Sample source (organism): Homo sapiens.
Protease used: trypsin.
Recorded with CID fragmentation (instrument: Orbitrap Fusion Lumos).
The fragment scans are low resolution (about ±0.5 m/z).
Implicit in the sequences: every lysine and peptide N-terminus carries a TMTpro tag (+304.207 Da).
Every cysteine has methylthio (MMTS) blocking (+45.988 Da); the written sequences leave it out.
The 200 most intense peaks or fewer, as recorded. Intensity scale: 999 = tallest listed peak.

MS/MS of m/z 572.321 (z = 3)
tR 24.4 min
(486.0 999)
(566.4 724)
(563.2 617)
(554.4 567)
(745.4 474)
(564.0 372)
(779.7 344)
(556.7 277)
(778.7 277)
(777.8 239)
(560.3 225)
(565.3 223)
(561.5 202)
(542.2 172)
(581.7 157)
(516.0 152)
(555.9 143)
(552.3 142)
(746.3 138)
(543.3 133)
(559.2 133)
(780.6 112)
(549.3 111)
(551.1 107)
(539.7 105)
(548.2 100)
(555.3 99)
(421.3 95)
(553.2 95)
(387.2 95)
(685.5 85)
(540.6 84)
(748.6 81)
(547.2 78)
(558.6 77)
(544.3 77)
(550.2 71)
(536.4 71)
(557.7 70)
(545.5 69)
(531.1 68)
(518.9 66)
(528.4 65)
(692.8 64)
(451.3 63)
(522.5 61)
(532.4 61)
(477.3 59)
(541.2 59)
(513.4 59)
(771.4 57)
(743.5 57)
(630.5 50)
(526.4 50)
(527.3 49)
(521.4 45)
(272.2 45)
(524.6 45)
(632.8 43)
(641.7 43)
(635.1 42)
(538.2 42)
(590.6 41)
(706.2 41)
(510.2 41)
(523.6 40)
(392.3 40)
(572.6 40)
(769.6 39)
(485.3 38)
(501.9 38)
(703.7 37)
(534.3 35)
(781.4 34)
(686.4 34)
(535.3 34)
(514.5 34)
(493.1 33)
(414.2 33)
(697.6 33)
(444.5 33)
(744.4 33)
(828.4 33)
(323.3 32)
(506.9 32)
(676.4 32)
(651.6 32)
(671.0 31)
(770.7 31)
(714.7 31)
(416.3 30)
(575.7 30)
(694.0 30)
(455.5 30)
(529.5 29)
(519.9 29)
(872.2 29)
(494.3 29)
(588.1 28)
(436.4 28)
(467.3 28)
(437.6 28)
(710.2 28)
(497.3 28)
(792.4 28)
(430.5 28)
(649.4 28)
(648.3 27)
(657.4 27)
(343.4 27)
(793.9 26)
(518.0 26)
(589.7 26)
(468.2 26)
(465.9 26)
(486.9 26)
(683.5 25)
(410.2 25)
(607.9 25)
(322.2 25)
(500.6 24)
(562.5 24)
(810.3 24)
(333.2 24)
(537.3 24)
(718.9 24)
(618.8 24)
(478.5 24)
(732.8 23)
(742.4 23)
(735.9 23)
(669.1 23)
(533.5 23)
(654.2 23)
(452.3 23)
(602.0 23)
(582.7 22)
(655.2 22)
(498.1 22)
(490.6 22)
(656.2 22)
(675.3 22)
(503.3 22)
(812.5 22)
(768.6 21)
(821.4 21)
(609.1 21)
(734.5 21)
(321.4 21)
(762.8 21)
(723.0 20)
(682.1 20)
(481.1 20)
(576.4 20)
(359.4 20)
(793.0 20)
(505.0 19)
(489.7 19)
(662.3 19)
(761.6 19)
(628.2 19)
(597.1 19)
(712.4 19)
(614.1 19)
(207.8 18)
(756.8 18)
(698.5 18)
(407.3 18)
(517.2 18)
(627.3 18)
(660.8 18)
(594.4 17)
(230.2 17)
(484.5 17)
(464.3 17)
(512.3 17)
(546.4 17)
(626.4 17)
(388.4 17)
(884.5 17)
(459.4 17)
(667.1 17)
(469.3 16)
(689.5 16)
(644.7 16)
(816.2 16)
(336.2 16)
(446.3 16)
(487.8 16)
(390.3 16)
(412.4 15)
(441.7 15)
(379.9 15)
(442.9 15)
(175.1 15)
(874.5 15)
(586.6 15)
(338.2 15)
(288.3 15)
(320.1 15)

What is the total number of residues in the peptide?
It contains 9 residues.

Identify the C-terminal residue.
K, that is, lysine.

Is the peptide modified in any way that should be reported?
None.

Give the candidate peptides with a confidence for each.
SHTDERPHK
Conf.: 0.98

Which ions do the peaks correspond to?
451.3 [y1 +K] | 685.5 [y3 +PH] | 421.3 [y4^2+ +R] | 486.0 [y5^2+ +E] | 392.3 [b1 +S] | 745.4 [b4 +HTD] | 516.0 [b6^2+ +ER] | 564.0 [b7^2+ +P] | 566.4 [prec-H2O^3+] | 452.3 [y1 iso1] | 686.4 [y3 iso1] | 746.3 [b4 iso1]

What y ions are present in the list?
y1, y3, y4 and y5.